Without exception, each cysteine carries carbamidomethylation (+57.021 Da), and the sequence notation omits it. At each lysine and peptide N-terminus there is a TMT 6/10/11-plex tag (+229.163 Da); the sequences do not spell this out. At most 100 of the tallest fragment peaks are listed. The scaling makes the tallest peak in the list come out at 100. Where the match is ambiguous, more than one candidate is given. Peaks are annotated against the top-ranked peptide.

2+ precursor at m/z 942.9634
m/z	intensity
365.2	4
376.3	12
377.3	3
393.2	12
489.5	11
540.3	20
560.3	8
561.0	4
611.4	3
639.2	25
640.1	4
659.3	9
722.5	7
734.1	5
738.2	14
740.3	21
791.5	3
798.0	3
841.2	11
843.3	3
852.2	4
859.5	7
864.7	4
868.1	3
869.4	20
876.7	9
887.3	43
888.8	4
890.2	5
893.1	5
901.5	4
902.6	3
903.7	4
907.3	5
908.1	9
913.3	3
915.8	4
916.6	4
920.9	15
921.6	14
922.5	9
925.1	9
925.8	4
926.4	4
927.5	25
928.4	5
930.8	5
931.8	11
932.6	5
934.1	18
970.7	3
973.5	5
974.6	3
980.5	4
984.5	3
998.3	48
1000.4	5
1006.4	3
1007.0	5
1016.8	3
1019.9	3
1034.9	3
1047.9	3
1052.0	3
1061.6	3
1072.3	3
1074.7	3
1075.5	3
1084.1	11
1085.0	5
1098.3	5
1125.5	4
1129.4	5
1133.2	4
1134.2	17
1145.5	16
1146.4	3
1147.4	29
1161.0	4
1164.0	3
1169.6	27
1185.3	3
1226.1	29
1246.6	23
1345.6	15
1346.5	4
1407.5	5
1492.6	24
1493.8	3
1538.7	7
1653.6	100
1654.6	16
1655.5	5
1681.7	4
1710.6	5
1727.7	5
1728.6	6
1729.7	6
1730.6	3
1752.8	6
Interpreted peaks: y6+ at 738.2, y8+ +PY at 998.3, y9+ +F at 1145.5, y10+ +T at 1246.6, y11+ +V at 1345.6, y12+ +F at 1492.6, b1+ +Y at 393.2, b2+ +F at 540.3, b3+ +V at 639.2, b4+ +T at 740.3, b5+ +F at 887.3, b6+ +P at 984.5, b7+ +Y at 1147.4, b9+ +PY at 1407.5, b10+ +M at 1538.7, b11+ +N[+0.9840] at 1653.6, b12+ +G at 1710.6, b5-H2O+ at 869.4, b7-H2O+ at 1129.4, a1+ at 365.2, a3+ at 611.4, a5+ at 859.5, precursor-H2O++ at 934.1, b3+ iso1 at 640.1, y9+ iso1 at 1146.4, y11+ iso1 at 1346.5, y12+ iso1 at 1493.8, b11+ iso1 at 1654.6
Ranked matches:
#1 YFVTFPYPYMN[+0.9840]GR (secure, 98%)
Mods: deamidation on N11
Theoretical neutral mass: 1883.9119 Da
Error: +0.2 ppm
Share of listed intensity explained: 52%
Backbone bonds with an ion: 11 of 12
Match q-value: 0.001
Protein: Leucine--tRNA ligase, cytoplasmic (Lars1, Q8BMJ2)
Protein's organism: Mus musculus
Observed mass: 1883.912 Da
Order not shown by the fragments: P8-Y9

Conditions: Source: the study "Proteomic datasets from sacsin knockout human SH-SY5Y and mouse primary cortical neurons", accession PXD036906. The sample derives from Mus musculus. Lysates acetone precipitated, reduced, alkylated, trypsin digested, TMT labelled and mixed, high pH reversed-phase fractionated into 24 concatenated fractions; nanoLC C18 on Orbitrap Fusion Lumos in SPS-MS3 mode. Cleaved with trypsin. The data were collected using CID fragmentation. Fragment m/z values are accurate only to about 0.5.